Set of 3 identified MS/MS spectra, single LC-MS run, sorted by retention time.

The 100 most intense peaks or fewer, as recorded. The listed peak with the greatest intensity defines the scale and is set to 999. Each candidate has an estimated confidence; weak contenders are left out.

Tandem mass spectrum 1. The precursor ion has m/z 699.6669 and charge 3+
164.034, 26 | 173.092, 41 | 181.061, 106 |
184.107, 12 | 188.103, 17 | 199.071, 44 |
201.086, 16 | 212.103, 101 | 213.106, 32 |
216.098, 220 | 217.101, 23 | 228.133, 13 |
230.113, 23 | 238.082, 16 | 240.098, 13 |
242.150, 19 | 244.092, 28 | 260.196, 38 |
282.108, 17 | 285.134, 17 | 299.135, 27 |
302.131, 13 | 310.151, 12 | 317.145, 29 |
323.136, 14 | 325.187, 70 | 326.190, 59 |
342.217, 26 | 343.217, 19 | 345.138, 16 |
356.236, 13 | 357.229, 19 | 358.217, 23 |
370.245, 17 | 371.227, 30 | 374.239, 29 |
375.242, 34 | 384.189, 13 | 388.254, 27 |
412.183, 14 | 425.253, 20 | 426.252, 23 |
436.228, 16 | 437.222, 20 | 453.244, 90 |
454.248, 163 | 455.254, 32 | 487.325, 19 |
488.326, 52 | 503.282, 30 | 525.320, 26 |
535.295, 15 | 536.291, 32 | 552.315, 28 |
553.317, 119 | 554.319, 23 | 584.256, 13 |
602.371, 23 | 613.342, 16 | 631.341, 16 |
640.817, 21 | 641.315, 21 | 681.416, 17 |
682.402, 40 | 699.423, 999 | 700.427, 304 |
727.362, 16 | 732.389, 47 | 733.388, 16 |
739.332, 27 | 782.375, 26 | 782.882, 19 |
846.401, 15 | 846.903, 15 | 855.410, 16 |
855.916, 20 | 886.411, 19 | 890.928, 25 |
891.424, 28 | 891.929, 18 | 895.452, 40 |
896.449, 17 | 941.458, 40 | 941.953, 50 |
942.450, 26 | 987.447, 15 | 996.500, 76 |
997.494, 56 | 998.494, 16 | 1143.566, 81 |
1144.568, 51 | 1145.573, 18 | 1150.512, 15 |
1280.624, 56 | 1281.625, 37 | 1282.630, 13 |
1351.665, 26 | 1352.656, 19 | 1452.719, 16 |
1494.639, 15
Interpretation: SQTAEQTAHFTYTQDQLK, 99%
Mods: none; Measured neutral mass: 2095.979 Da; Order not shown by the fragments: S1-Q2, E5-Q6, L17-K18
What each peak is:
260.196 → y2
388.254 → y3
503.282 → y4
631.341 → y5
732.389 → y6
895.452 → y7
996.500 → y8
1143.566 → y9
1280.624 → y10
640.817 → y10++
1351.665 → y11
1452.719 → y12
855.410 → y14++
890.928 → y15++
941.458 → y16++
216.098 → b2
317.145 → b3
370.245 → y3-H2O
371.227 → y3-NH3
782.375 → y13-NH3++
846.401 → y14-H2O++
199.071 → b2-NH3
299.135 → b3-H2O
188.103 → a2
310.151 → int TAH
345.138 → int TQD
217.101 → b2 isotope
641.315 → y10++ isotope
733.388 → y6 isotope
782.882 → y13-NH3++ isotope
846.903 → y14-H2O++ isotope
855.916 → y14++ isotope
891.424 → y15++ isotope
891.929 → y15++ 2nd isotope
896.449 → y7 isotope
941.953 → y16++ isotope
942.450 → y16++ 2nd isotope
1144.568 → y9 isotope
1145.573 → y9 2nd isotope
1281.625 → y10 isotope
1282.630 → y10 2nd isotope

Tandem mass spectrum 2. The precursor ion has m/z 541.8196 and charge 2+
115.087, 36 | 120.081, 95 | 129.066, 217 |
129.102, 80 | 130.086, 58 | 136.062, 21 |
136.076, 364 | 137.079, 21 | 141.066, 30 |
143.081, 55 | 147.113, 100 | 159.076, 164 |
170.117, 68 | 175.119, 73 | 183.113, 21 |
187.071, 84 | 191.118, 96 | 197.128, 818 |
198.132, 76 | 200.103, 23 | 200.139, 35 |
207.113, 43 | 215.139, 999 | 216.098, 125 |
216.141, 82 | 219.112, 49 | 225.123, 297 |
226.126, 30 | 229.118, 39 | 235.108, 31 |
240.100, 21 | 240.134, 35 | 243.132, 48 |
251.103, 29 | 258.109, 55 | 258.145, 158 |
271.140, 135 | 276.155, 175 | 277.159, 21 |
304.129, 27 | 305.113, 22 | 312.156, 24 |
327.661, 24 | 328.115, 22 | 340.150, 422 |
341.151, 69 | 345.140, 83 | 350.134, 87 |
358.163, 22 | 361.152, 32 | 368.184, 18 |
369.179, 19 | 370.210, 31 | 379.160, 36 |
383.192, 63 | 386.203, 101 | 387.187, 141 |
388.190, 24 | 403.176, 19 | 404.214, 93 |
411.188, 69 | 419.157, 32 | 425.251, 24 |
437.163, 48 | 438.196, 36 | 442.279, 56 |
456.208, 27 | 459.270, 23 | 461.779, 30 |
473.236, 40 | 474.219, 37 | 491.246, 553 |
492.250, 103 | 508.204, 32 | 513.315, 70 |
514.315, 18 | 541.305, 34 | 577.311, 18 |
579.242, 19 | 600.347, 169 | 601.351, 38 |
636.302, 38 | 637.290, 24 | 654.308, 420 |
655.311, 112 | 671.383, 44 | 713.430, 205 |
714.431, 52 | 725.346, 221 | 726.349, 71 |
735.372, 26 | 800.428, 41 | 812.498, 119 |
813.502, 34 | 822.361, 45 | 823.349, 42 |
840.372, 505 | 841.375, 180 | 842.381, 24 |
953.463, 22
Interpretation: AAQVISAGPLR, 90%
Mods: none; Measured neutral mass: 1081.625 Da; Order not shown by the fragments: G8-L10
What each peak is:
175.119 → y1
442.279 → y4
513.315 → y5
600.347 → y6
713.430 → y7
812.498 → y8
143.081 → b2
271.140 → b3
370.210 → b4
425.251 → y4-NH3
461.779 → y9-H2O++
115.087 → a2
514.315 → y5 isotope
601.351 → y6 isotope
714.431 → y7 isotope
813.502 → y8 isotope

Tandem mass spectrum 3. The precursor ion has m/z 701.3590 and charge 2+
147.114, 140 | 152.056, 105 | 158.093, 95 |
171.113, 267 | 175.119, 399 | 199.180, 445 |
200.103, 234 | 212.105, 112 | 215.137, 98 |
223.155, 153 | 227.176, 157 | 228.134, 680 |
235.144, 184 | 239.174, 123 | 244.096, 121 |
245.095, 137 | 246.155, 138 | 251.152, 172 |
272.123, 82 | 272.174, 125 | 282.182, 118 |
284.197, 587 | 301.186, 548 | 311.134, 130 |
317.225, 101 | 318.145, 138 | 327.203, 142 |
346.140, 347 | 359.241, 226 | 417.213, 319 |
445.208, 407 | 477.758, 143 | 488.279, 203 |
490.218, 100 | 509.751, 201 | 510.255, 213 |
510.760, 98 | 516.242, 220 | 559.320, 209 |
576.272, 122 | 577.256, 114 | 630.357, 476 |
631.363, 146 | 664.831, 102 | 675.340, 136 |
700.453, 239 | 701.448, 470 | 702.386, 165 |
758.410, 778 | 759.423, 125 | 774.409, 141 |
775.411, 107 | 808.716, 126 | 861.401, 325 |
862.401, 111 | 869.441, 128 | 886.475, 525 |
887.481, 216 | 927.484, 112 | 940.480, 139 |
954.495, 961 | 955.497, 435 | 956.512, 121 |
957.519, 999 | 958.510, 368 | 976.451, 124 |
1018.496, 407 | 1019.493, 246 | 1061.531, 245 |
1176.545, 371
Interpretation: (-17.03)-QAYVAQQAAELAR, 99%
Mods: cyclisation to pyroglutamate on the N-terminus; Measured neutral mass: 1400.703 Da; Order not shown by the fragments: Q1-Y3
What each peak is:
175.119 → y1
246.155 → y2
359.241 → y3
488.279 → y4
559.320 → y5
630.357 → y6
758.410 → y7
886.475 → y8
957.519 → y9
346.140 → b3
445.208 → b4
516.242 → b5
158.093 → y1-NH3
869.441 → y8-NH3
940.480 → y9-NH3
318.145 → a3
417.213 → a4
272.123 → int AAE
631.363 → y6 isotope
887.481 → y8 isotope

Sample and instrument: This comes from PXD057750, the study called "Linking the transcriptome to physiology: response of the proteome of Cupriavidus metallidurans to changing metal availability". This sample is of Cupriavidus metallidurans CH34 origin. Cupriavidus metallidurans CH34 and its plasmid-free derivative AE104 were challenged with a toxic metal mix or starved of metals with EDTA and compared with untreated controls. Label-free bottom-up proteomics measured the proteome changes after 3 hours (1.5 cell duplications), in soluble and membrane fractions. The protein sample was treated with trypsin for digestion. The measurements used Orbitrap Exploris 480 as the mass spectrometer and HCD for fragmentation.